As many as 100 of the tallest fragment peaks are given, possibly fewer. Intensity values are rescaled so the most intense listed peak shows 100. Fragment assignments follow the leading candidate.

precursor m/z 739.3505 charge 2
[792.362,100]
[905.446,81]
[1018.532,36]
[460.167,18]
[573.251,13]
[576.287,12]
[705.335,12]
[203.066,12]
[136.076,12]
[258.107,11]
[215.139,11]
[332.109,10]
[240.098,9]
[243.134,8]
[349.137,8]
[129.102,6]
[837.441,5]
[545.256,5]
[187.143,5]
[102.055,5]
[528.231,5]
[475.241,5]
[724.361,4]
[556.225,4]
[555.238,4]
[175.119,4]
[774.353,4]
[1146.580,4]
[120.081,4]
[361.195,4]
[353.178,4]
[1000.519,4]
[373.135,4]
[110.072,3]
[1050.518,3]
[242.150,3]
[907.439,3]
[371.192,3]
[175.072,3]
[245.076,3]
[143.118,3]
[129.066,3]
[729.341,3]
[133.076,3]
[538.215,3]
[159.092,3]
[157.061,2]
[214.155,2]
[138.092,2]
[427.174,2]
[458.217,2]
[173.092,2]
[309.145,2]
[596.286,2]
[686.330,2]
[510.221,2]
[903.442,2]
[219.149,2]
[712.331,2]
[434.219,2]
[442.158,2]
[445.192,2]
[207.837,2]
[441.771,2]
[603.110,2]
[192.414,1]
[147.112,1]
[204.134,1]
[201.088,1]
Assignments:
102.055 immonium E
159.092 immonium W
175.072 a2
175.119 y1
203.066 b2
214.155 internal QL-CO
240.098 internal EQ-H2O
242.150 internal QL
245.076 internal DE
258.107 internal EQ
332.109 b3
361.195 y2
371.192 internal EQL
373.135 internal DEQ
442.158 b4-H2O
458.217 y3-NH3
460.167 b4
475.241 y3
545.256 a5
555.238 b5-H2O
556.225 b5-NH3
573.251 b5
576.287 y4
686.330 b6
705.335 y5
774.353 y6-H2O
792.362 y6
905.446 y7
1000.519 y8-H2O
1018.532 y8
1146.580 y9
Assignment: SDEQLISETNWR
How sure: 99%
PTMs: none; Mass error: +1.3 ppm; Intensity explained: 75%; Organism: Flavobacterium johnsoniae; Order taken from the database: S1-D2

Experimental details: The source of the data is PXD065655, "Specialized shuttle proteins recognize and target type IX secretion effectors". Taxon: Flavobacterium johnsoniae. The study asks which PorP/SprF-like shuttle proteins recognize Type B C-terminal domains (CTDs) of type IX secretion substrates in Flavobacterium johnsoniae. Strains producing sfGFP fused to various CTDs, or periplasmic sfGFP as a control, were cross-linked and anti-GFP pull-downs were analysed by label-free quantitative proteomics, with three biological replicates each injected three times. Sample conditions: strain: CJ1827 (streptomycin-resistant derivative of ATCC 17061); material: cell lysate; medium: Casitone Yeast Extract (CYE); extract: anti-GFP co-immunoprecipitation after DSSO cross-linking. Proteins were digested with trypsin. The instrument was Q Exactive Plus. Processing: isotope clusters collapsed and converted to charge 1; other peaks left as measured.